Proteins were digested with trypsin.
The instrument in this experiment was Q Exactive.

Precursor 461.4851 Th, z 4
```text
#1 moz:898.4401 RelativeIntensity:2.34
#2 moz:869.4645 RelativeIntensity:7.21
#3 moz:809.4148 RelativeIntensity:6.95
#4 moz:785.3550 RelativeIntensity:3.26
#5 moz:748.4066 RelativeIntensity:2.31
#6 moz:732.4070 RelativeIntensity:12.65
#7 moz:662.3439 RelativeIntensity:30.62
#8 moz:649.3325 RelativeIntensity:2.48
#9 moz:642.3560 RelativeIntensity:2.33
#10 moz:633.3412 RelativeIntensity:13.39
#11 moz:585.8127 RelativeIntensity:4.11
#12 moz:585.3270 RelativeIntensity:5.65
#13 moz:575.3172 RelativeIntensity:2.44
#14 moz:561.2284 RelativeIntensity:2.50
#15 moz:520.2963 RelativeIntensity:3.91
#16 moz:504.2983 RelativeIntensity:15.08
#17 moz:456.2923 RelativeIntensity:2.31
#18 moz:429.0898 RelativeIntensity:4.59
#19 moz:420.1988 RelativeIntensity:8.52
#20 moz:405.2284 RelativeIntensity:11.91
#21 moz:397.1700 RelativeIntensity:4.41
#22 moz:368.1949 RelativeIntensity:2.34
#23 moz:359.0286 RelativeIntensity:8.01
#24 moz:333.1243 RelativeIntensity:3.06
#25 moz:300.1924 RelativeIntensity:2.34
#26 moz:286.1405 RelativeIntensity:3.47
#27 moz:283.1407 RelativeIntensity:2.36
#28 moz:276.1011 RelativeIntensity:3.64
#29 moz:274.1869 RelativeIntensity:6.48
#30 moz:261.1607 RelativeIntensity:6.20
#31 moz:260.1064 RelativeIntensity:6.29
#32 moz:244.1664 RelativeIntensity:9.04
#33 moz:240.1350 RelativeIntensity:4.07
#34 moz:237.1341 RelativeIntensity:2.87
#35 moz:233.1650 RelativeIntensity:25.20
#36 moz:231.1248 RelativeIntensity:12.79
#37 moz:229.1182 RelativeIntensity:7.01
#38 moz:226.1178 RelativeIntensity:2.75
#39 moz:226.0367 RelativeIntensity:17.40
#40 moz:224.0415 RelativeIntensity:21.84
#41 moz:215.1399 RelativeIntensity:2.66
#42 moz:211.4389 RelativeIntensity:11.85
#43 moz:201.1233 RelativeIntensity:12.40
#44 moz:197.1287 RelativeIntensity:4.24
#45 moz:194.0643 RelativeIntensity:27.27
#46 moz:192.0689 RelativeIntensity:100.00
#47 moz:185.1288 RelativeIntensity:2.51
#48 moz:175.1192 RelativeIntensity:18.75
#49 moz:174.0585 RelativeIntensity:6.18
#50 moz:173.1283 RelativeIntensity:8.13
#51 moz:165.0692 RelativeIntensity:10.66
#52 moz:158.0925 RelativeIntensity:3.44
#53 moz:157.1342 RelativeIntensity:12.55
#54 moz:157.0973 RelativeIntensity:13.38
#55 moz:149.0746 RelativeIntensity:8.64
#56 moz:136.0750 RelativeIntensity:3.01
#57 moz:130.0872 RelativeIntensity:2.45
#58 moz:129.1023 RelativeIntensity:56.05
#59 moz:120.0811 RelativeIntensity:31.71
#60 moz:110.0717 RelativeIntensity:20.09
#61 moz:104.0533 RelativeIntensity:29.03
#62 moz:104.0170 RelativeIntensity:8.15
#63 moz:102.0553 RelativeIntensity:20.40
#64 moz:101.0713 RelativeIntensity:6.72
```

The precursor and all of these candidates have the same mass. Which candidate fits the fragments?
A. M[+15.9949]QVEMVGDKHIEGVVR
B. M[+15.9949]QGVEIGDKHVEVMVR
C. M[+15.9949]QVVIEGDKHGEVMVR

B; M[+15.9949]QGVEIGDKHVEVMVR. The number of matched b and y ions is 4 for A, 10 for B and 6 for C.

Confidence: 0.99
Peak annotations: 175.12 -> y(1), 274.19 -> y(2), 405.23 -> y(3), 504.30 -> y(4), 633.34 -> y(5), 732.41 -> y(6), 869.46 -> y(7), 276.10 -> b(2), 333.12 -> b(3), 561.23 -> b(5), 158.09 -> y(1)-NH3, 368.19 -> b(4)-CH4SO, 286.14 -> internal GVE, 101.07 -> immonium Q, 102.06 -> immonium E, 104.05 -> immonium M, 110.07 -> immonium H